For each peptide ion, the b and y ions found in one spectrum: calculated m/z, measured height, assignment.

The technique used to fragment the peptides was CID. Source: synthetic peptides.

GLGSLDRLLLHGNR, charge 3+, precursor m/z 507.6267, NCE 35
'145.085','1' <y2++>
'171.113','3' <b2>
'175.119','1' <y1>
'228.134','1' <b3>
'242.125','7' <y4++>
'289.162','1' <y2>
'298.667','3' <y5++>
'315.166','1' <b4>
'346.183','9' <y3>
'350.193','1' <b7++>
'355.209','1' <y6++>
'406.735','2' <b8++>
'428.250','1' <b5>
'463.277','3' <b9++>
'483.242','15' <y4>
'489.801','19' <y8++>
'543.277','1' <b6>
'547.315','6' <y9++>
'588.348','8' <b11++>
'596.326','7' <y5>
'603.857','10' <y10++>
'616.859','1' <b12++>
'647.373','14' <y11++>
'673.881','1' <b13++>
'675.884','100' <y12++>
'699.378','1' <b7>
'709.410','1' <y6>
'732.426','1' <y13++>
'812.462','2' <b8>
'822.494','1' <y7>
'925.547','4' <b9>
'978.596','1' <y8>
'1038.631','4' <b10>
'1093.623','1' <y9>
'1232.711','1' <b12>

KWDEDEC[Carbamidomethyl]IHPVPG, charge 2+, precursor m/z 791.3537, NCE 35
'272.160','1' <y3>
'310.182','1' <y6++>
'315.182','1' <b2>
'369.213','1' <y4>
'390.197','1' <y7++>
'402.164','1' <b6++>
'430.208','1' <b3>
'482.179','1' <b7++>
'506.272','1' <y5>
'512.232','1' <y9++>
'559.251','1' <b4>
'576.753','1' <y10++>
'607.251','13' <b9++>
'619.356','1' <y6>
'634.267','1' <y11++>
'655.777','7' <b10++>
'674.278','3' <b5>
'705.311','100' <b11++>
'727.306','2' <y12++>
'753.838','3' <b12++>
'779.387','1' <y7>
'803.321','1' <b6>
'908.429','3' <y8>
'963.351','1' <b7>
'1023.456','1' <y9>
'1076.435','5' <b8>
'1152.499','2' <y10>
'1213.494','14' <b9>
'1267.526','2' <y11>
'1310.547','1' <b10>
'1409.615','6' <b11>
'1453.605','2' <y12>

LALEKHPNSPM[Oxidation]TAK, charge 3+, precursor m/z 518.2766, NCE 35
'147.113','1' <y1>
'185.128','8' <b2>
'218.150','1' <y2>
'282.147','1' <y5++>
'298.213','2' <b3>
'319.198','1' <y3>
'325.663','1' <y6++>
'346.708','1' <b6++>
'382.684','1' <y7++>
'427.255','3' <b4>
'431.210','64' <y8++>
'452.256','4' <b8++>
'466.233','1' <y4>
'495.772','2' <b9++>
'499.740','6' <y9++>
'544.298','1' <b10++>
'555.350','3' <b5>
'563.787','13' <y10++>
'617.816','1' <b11++>
'628.309','18' <y11++>
'650.318','7' <y6>
'668.340','1' <b12++>
'684.851','100' <y12++>
'692.409','5' <b6>
'703.858','4' <b13++>
'720.369','29' <y13++>
'764.361','3' <y7>
'789.462','1' <b7>
'861.413','8' <y8>
'903.505','1' <b8>
'998.472','3' <y9>
'1087.589','1' <b10>
'1126.567','1' <y10>
'1255.610','1' <y11>